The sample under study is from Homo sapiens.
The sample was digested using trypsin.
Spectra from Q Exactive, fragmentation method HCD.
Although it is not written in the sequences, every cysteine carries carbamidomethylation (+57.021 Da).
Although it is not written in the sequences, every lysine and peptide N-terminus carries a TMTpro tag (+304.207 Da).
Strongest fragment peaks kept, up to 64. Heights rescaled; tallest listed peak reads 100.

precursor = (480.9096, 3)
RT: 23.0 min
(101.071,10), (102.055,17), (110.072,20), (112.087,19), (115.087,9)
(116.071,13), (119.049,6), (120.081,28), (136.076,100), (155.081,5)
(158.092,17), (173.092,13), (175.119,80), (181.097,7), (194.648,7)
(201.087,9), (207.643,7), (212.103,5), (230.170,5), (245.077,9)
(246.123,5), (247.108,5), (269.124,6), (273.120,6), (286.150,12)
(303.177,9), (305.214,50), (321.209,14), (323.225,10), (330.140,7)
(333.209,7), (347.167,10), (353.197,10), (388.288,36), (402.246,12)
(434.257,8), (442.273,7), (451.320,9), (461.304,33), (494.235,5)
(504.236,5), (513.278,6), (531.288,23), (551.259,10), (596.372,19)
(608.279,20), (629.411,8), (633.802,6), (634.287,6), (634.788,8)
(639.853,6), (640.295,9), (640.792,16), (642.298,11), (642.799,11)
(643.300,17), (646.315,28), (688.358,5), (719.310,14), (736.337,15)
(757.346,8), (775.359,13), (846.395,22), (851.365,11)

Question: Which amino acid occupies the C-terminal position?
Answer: Arginine, i.e. R.

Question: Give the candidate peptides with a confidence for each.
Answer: ERDQGGFGDR
P(correct): 0.99

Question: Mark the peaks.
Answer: 175.119 -> y(1) +R, 347.167 -> y(3) +GD, 494.235 -> y(4) +F, 551.259 -> y(5) +G, 608.279 -> y(6) +G, 736.337 -> y(7) +Q, 851.365 -> y(8) +D, 504.236 -> y(9)^2+ +R, 434.257 -> b(1) +E, 353.197 -> b(3)^2+ +RD, 633.802 -> b(9)^2+, 158.092 -> y(1)-17, 273.120 -> y(2)-17, 330.140 -> y(3)-17, 719.310 -> y(7)-17, 688.358 -> b(3)-17, 101.071 -> Q immonium, 102.055 -> E immonium, 112.087 -> R-17 immonium, 120.081 -> F immonium, 305.214 -> whole tag